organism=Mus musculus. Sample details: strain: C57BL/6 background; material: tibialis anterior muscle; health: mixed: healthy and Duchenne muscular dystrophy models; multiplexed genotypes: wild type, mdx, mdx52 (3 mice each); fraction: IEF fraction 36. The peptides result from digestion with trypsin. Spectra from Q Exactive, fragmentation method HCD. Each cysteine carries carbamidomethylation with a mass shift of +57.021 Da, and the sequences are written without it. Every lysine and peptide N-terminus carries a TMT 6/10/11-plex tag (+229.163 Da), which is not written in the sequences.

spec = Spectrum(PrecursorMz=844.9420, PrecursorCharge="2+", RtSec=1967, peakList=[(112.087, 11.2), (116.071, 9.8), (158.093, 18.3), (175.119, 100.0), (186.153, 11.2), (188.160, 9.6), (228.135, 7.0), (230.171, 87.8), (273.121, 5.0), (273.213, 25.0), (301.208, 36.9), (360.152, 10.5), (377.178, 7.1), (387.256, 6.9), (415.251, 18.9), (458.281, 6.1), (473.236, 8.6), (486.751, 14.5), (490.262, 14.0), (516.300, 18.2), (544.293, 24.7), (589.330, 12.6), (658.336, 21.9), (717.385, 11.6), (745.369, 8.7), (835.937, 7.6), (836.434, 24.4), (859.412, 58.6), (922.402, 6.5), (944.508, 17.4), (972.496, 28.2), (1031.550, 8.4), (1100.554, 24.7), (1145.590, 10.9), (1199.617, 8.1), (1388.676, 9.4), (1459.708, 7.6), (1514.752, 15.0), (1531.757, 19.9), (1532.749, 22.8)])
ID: ANENSNIQVLSDR
Estimated confidence: 0.99
Close rivals: none
Formula: C66[13C]4H118N21[15N]O26
Calculated monoisotopic mass: 1687.8692 Da
Mass error: +0.1 ppm
Intensity explained: 86%
Bond coverage: 11 of 12
Protein match: Pre-mRNA 3'-end-processing factor FIP1 (Fip1l1, Q9D824)
Protein positions: 308-320
Organism: Mus musculus
Fragment matches:
y1: 175.12
tag ion: 230.17
b6: 859.41
b1: 301.21
b7: 972.50
a1: 273.21
b3: 544.29
b8: 1100.55
precursor-NH3++: 836.43
b4: 658.34
b2: 415.25
y1-NH3: 158.09
a3: 516.30
y8: 944.51
b12: 1514.75
y4: 490.26
y5: 589.33
y6: 717.39
imm. R-NH3: 112.09
y10: 1145.59
y3-NH3: 360.15
y12: 1388.68
b5: 745.37
y4-NH3: 473.24
y9: 1031.55
b9: 1199.62
precursor-H2O++: 835.94
y3: 377.18
int(NI): 228.14
a2: 387.26
y2-NH3: 273.12